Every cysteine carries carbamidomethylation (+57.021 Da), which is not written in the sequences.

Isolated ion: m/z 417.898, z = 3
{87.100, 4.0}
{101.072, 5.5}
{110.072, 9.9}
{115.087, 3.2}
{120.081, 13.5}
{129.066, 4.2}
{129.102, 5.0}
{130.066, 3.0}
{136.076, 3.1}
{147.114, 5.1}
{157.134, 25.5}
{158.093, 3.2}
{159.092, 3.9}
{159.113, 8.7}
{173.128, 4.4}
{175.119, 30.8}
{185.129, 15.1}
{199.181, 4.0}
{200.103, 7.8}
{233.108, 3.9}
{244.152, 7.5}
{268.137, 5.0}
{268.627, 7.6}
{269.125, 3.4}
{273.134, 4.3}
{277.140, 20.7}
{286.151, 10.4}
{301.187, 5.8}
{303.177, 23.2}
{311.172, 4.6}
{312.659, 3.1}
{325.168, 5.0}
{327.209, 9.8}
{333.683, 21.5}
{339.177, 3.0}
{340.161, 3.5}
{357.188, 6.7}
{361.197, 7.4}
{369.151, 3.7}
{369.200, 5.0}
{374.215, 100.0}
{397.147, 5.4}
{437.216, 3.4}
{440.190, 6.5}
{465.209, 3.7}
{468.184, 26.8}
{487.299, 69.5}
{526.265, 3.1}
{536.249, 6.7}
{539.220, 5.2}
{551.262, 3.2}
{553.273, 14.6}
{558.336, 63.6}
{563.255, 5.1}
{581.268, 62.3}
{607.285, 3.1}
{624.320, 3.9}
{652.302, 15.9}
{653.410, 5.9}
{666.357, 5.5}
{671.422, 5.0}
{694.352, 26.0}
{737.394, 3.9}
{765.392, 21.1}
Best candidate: GSDHALIALAQR
Match confidence: confident, 99%
Alternative assignments: none in contention
Modified residues: none
Cleavages seen: 8 of 11
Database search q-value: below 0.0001
Fragment annotation:
175.12,y1
303.18,y2
374.22,y3
487.30,y4
244.15,y4++
558.34,y5
671.42,y6
397.15,b4
468.18,b5
581.27,b6
694.35,b7
765.39,b8
158.09,y1-NH3
286.15,y2-NH3
357.19,y3-NH3
563.26,b6-H2O
369.15,a4
440.19,a5
553.27,a6
666.36,a7
737.39,a8
157.13,internal-AL-CO
185.13,internal-AL
200.10,internal-AQ
437.22,internal-DHAL
101.07,imm(Q)
110.07,imm(H)

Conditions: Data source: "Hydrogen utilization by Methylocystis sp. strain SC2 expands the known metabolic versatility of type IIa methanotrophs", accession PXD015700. Sample species: Methylocystis hydrogenophila. Sample details: strain: SC2; material: cells. Protease: trypsin. MS used: Q Exactive.